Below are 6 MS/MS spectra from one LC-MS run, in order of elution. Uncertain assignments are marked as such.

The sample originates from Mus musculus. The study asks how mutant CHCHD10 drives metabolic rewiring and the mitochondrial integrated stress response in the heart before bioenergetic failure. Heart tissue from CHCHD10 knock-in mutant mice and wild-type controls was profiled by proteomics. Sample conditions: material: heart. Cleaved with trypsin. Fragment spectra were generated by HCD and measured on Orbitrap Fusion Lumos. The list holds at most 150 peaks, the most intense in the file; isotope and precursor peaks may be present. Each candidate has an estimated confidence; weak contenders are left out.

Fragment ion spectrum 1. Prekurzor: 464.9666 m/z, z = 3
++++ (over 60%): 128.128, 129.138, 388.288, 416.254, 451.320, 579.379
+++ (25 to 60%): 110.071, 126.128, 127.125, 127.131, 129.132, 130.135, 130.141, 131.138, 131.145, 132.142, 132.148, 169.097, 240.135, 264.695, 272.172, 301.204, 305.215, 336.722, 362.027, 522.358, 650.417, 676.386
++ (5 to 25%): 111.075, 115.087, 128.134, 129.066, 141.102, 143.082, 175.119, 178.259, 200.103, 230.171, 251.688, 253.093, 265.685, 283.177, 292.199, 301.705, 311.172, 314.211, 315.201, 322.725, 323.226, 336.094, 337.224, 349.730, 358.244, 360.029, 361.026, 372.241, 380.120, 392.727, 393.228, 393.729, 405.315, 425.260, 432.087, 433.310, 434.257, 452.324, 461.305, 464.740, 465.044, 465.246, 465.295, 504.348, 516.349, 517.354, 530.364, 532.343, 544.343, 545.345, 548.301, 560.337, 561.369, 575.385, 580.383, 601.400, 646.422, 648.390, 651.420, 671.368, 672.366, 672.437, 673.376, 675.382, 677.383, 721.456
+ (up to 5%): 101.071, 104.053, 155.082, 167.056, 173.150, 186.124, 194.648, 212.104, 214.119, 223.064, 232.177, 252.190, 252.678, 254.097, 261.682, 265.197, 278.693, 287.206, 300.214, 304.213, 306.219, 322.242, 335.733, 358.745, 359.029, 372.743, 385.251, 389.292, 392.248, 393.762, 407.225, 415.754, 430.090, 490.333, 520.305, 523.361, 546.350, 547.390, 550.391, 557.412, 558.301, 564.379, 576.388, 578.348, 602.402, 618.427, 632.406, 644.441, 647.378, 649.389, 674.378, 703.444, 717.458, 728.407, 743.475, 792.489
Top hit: K[TMTpro]PAAAAGAK[TMTpro]
Confidence in the match: 80%
Lower-ranked matches: [TMTpro]-KPAAAAGAK[TMTpro] [10%]
Peak annotations under the best match: 126.128 = reporter, 127.125 = reporter, 127.131 = reporter, 128.128 = reporter, 128.134 = reporter, 129.132 = reporter, 129.138 = reporter, 130.135 = reporter, 130.141 = reporter, 131.138 = reporter, 131.145 = reporter, 132.142 = reporter, 132.148 = reporter, 200.103 = internal-AAG, 214.119 = internal-AAA, 240.135 = internal-PAA, 261.682 = y2++, 265.685 = b2++, 292.199 = b3-H2O++, 301.204 = b3++, 301.705 = b3++ isotope, 305.215 = whole tag, 306.219 = whole tag isotope, 311.172 = internal-PAAA, 336.722 = b4++, 337.224 = b4++ isotope, 372.241 = b5++, 372.743 = b5++ isotope, 405.315 = a1, 433.310 = y1-H2O, 451.320 = y1, 452.324 = y1 isotope, 504.348 = y2-H2O, 522.358 = y2, 523.361 = y2 isotope, 530.364 = b2, 561.369 = y3-H2O, 579.379 = y3, 580.383 = y3 isotope, 601.400 = b3, 602.402 = b3 isotope, 632.406 = y4-H2O, 644.441 = a4, 650.417 = y4, 651.420 = y4 isotope, 672.437 = b4, 721.456 = y5, 743.475 = b5, 792.489 = y6

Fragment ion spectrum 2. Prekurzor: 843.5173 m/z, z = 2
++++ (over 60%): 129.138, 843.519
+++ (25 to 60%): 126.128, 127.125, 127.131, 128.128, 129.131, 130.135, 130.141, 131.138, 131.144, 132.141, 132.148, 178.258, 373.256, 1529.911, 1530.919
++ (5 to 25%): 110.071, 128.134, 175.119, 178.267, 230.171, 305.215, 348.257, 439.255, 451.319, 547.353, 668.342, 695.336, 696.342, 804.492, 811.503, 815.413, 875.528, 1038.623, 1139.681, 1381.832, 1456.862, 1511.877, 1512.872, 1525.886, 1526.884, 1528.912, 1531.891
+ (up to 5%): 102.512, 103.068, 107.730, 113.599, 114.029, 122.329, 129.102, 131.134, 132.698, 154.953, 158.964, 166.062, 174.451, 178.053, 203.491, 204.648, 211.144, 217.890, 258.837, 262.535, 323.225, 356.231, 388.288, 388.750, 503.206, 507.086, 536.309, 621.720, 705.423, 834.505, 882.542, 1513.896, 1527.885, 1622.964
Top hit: NK[TMTpro]TGVAPIIDVVR
Confidence in the match: 99%
Peak annotations: 126.128 = reporter, 127.125 = reporter, 127.131 = reporter, 128.128 = reporter, 128.134 = reporter, 129.131 = reporter, 129.138 = reporter, 130.135 = reporter, 130.141 = reporter, 131.134 = reporter, 131.138 = reporter, 131.144 = reporter, 132.141 = reporter, 132.148 = reporter, 175.119 = y1, 305.215 = whole tag, 356.231 = y3-NH3, 373.256 = y3, 439.255 = internal-PIID, 547.353 = b2, 705.423 = b4, 804.492 = b5, 811.503 = y7, 834.505 = prec-H2O++, 843.519 = prec++, 875.528 = b6, 882.542 = y8, 1038.623 = y10, 1139.681 = y11

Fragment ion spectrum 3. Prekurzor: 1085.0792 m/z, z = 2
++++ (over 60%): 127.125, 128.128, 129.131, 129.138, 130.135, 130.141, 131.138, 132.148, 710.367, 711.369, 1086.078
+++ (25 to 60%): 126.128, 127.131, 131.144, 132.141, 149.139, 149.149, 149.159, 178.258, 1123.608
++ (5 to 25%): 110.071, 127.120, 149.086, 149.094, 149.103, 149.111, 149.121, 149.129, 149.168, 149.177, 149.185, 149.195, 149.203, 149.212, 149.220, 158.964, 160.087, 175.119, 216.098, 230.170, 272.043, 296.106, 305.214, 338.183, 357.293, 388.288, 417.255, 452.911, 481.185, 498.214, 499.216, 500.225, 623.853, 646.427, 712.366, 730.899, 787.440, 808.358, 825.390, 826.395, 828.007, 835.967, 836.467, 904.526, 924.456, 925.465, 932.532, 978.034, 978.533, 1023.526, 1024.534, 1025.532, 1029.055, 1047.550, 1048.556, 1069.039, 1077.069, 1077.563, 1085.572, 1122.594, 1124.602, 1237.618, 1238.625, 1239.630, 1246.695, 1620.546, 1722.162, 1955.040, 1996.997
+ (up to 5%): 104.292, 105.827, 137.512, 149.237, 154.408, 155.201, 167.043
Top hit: NTFHK[TMTpro]DVVVDLVC[Carbamidomethyl]YR
Confidence in the match: 99%
Peak annotations: 110.071 = imm. H, 126.128 = reporter, 127.120 = reporter, 127.125 = reporter, 127.131 = reporter, 128.128 = reporter, 129.131 = reporter, 129.138 = reporter, 130.135 = reporter, 130.141 = reporter, 131.138 = reporter, 131.144 = reporter, 132.141 = reporter, 132.148 = reporter, 175.119 = y1, 216.098 = b2, 305.214 = whole tag, 338.183 = y2, 481.185 = y3-NH3, 498.214 = y3, 500.225 = b4, 710.367 = y5, 711.369 = y5 isotope, 712.366 = y5 2nd isotope, 808.358 = y6-NH3, 825.390 = y6, 826.395 = y6 isotope, 904.526 = a5, 924.456 = y7, 932.532 = b5, 1023.526 = y8, 1047.550 = b6, 1048.556 = b6 isotope, 1122.594 = y9, 1237.618 = y10, 1238.625 = y10 isotope

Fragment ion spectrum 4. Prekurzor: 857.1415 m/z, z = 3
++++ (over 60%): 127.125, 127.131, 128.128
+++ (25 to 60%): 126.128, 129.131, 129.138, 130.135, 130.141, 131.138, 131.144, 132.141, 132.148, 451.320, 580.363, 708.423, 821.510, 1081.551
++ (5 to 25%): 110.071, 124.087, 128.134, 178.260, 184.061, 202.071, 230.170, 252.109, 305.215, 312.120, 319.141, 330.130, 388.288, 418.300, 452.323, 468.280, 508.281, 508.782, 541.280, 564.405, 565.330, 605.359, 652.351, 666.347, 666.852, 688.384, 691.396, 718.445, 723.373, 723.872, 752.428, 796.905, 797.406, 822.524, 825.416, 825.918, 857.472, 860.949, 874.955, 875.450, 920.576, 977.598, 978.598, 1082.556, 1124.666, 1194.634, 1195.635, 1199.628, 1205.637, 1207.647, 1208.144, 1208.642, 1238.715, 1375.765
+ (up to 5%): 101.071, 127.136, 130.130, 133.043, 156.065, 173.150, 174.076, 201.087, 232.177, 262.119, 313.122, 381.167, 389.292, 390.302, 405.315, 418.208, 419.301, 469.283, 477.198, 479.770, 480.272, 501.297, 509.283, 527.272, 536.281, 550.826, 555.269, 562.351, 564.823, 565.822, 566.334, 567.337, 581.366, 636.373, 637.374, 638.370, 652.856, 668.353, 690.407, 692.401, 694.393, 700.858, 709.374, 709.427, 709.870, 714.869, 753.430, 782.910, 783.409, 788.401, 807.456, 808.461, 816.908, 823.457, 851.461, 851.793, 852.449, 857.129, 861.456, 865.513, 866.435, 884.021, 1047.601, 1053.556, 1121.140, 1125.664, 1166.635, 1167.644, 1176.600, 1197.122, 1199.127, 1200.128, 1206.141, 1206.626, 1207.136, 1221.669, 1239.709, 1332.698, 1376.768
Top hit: [TMTpro]-TQFGDK[Succinyl]IHNFGVIQEK[TMTpro]
Confidence in the match: 85%
Peak annotations: 101.071 = imm. Q, 110.071 = imm. H, 126.128 = reporter, 127.125 = reporter, 127.131 = reporter, 127.136 = reporter, 128.128 = reporter, 128.134 = reporter, 129.131 = reporter, 129.138 = reporter, 130.130 = reporter, 130.135 = reporter, 130.141 = reporter, 131.138 = reporter, 131.144 = reporter, 132.141 = reporter, 132.148 = reporter, 252.109 = internal-HN, 262.119 = internal-NF, 305.215 = whole tag, 319.141 = internal-NFG, 418.208 = internal-NFGV, 451.320 = y1, 452.323 = y1 isotope, 541.280 = b6++, 562.351 = y2-H2O, 580.363 = y2, 581.366 = y2 isotope, 666.347 = b8++, 666.852 = b8++ isotope, 688.384 = y9++, 690.407 = y3-H2O, 691.396 = y3-NH3, 692.401 = y3-NH3 isotope, 708.423 = y3, 709.427 = y3 isotope, 723.373 = b9++, 723.872 = b9++ isotope, 788.401 = b10-NH3++, 796.905 = b10++, 797.406 = b10++ isotope, 816.908 = b11-NH3++, 821.510 = y4, 825.416 = b11++, 825.918 = b11++ isotope, 851.461 = prec-NH3+++, 851.793 = prec-NH3+++ isotope, 866.435 = b12-NH3++, 874.955 = b12++, 875.450 = b12++ isotope, 920.576 = y5, 977.598 = y6, 978.598 = y6 isotope, 1053.556 = a6, 1081.551 = b6, 1082.556 = b6 isotope, 1124.666 = y7, 1125.664 = y7 isotope, 1166.635 = a7, 1167.644 = a7 isotope, 1194.634 = b7, 1195.635 = b7 isotope, 1238.715 = y8, 1239.709 = y8 isotope, 1375.765 = y9, 1376.768 = y9 isotope

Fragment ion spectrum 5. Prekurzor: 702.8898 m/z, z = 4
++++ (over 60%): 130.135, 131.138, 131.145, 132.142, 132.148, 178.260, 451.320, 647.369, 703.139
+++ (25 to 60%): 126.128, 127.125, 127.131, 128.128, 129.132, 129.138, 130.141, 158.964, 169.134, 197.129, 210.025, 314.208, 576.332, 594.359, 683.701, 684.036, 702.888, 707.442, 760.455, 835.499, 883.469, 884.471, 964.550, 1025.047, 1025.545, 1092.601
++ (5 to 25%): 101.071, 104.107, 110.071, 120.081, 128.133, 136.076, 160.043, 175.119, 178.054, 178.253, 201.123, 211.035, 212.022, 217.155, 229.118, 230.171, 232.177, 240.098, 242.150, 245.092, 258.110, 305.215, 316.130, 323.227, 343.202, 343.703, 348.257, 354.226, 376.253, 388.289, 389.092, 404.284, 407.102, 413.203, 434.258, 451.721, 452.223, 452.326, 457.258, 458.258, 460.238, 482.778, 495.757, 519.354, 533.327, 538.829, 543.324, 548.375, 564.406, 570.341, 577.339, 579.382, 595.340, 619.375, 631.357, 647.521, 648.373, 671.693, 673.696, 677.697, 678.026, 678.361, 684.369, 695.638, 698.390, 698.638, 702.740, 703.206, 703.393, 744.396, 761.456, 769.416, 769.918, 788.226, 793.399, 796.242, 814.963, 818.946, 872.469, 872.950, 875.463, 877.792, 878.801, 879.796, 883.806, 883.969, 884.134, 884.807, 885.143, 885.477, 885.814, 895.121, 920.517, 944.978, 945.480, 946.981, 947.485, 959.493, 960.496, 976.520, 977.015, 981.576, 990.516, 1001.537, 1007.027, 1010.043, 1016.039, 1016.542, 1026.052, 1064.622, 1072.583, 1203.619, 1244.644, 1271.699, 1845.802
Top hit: [TMTpro]-VGDAIPSVEVFEGEPGK[TMTpro]K[TMTpro], carrying a calcium ion in place of two protons (+37.947 Da) at an undetermined site
Confidence in the match: 90%
Peak annotations: 120.081 = imm. F, 126.128 = reporter, 127.125 = reporter, 127.131 = reporter, 128.128 = reporter, 128.133 = reporter, 129.132 = reporter, 129.138 = reporter, 130.135 = reporter, 130.141 = reporter, 131.138 = reporter, 131.145 = reporter, 132.142 = reporter, 132.148 = reporter, 305.215 = whole tag, 404.284 = b1, 413.203 = internal-PSVE, 451.320 = y1, 452.326 = y1 isotope, 519.354 = y4++, 576.332 = b3, 577.339 = b3 isotope, 619.375 = a4, 631.357 = y6++, 647.369 = b4, 648.373 = b4 isotope, 683.701 = y13+++, 684.036 = y13+++ isotope, 684.369 = y13+++ 2nd isotope, 698.390 = prec-H2O++++, 698.638 = prec-NH3++++, 702.888 = prec++++, 703.139 = prec++++ isotope, 703.393 = prec++++ 2nd isotope, 760.455 = b5, 761.456 = b5 isotope, 769.416 = y8++, 769.918 = y8++ isotope, 818.946 = y9++, 883.469 = y10++, 883.969 = y10++ isotope, 976.520 = y12++, 977.015 = y12++ isotope, 1016.039 = y13-H2O++, 1016.542 = y13-NH3++, 1025.047 = y13++, 1025.545 = y13++ isotope, 1026.052 = y13++ 2nd isotope, 1072.583 = y14-H2O++

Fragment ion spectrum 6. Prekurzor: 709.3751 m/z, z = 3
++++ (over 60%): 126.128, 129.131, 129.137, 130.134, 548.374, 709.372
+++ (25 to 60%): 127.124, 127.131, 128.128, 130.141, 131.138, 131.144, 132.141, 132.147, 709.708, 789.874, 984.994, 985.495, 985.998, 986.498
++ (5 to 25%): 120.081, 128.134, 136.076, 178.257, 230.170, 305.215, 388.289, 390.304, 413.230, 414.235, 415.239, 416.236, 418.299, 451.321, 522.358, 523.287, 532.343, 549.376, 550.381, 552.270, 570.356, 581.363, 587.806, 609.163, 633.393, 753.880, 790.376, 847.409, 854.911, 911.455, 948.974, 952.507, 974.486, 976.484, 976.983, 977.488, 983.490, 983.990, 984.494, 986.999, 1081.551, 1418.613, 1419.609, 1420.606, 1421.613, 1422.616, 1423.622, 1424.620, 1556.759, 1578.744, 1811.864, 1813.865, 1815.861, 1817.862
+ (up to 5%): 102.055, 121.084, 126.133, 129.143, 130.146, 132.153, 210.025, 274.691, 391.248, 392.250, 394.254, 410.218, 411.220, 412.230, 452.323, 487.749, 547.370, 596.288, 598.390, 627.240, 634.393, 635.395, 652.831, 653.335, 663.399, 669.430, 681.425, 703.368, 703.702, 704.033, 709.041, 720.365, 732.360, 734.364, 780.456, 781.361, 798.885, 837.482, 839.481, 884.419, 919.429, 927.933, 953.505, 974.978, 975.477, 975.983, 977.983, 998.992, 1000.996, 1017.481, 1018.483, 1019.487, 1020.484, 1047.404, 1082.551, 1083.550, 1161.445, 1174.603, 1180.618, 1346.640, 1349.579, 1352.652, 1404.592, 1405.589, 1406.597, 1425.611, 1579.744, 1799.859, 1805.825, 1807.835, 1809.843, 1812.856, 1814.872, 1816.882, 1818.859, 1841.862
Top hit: none found